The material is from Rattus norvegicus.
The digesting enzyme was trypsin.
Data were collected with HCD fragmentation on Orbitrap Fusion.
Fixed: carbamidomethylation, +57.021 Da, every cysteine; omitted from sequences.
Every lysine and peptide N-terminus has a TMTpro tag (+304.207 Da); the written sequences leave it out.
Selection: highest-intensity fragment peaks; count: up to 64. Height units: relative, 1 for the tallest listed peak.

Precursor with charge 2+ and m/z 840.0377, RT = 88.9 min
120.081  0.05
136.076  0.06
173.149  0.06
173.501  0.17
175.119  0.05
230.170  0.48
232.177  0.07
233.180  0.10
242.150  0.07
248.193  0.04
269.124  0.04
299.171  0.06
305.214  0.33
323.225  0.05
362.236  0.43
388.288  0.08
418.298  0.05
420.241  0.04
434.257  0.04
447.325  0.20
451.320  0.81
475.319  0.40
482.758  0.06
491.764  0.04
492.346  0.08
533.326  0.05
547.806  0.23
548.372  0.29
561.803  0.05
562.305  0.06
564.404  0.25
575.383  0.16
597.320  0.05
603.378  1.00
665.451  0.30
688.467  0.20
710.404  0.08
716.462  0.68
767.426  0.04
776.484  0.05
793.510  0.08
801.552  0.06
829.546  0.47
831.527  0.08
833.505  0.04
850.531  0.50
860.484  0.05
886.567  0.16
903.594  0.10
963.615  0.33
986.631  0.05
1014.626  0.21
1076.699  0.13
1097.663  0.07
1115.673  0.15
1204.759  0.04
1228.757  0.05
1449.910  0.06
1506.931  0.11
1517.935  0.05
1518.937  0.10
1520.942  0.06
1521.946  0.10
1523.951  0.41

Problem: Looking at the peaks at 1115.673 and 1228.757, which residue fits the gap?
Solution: For a gap of 113.084, the match is leucine or isoleucine (L/I), with residue mass 113.084.

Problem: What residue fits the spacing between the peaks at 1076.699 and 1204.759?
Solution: The residue mass of glutamine (Q) is 128.059, which matches the gap of 128.060.

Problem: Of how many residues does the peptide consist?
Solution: 10 amino acid residues.

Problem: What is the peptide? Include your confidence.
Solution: GLQILGQTLK
Posterior probability: 0.99

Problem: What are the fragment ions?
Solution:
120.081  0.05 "unassigned"
136.076  0.06 "unassigned"
173.149  0.06 "unassigned"
173.501  0.17 "unassigned"
175.119  0.05 "unassigned"
230.170  0.48 "unassigned"
232.177  0.07 "unassigned"
233.180  0.10 "unassigned"
242.150  0.07 "internal LQ"
248.193  0.04 "unassigned"
269.124  0.04 "unassigned"
299.171  0.06 "internal LGQ"
305.214  0.33 "cleaved tag"
323.225  0.05 "unassigned"
362.236  0.43 "b1"
388.288  0.08 "unassigned"
418.298  0.05 "unassigned"
420.241  0.04 "unassigned"
434.257  0.04 "unassigned"
447.325  0.20 "a2"
451.320  0.81 "y1"
475.319  0.40 "b2"
482.758  0.06 "unassigned"
491.764  0.04 "unassigned"
492.346  0.08 "unassigned"
533.326  0.05 "unassigned"
547.806  0.23 "unassigned"
548.372  0.29 "unassigned"
561.803  0.05 "unassigned"
562.305  0.06 "unassigned"
564.404  0.25 "y2"
575.383  0.16 "a3"
597.320  0.05 "unassigned"
603.378  1.00 "b3"
665.451  0.30 "y3"
688.467  0.20 "a4"
710.404  0.08 "unassigned"
716.462  0.68 "b4"
767.426  0.04 "unassigned"
776.484  0.05 "y4-NH3"
793.510  0.08 "y4"
801.552  0.06 "a5"
829.546  0.47 "b5"
831.527  0.08 "prec-NH3^2+"
833.505  0.04 "y5-NH3"
850.531  0.50 "y5"
860.484  0.05 "unassigned"
886.567  0.16 "b6"
903.594  0.10 "unassigned"
963.615  0.33 "y6"
986.631  0.05 "a7"
1014.626  0.21 "b7"
1076.699  0.13 "y7"
1097.663  0.07 "b8-H2O"
1115.673  0.15 "b8"
1204.759  0.04 "y8"
1228.757  0.05 "b9"
1449.910  0.06 "unassigned"
1506.931  0.11 "unassigned"
1517.935  0.05 "unassigned"
1518.937  0.10 "unassigned"
1520.942  0.06 "unassigned"
1521.946  0.10 "unassigned"
1523.951  0.41 "unassigned"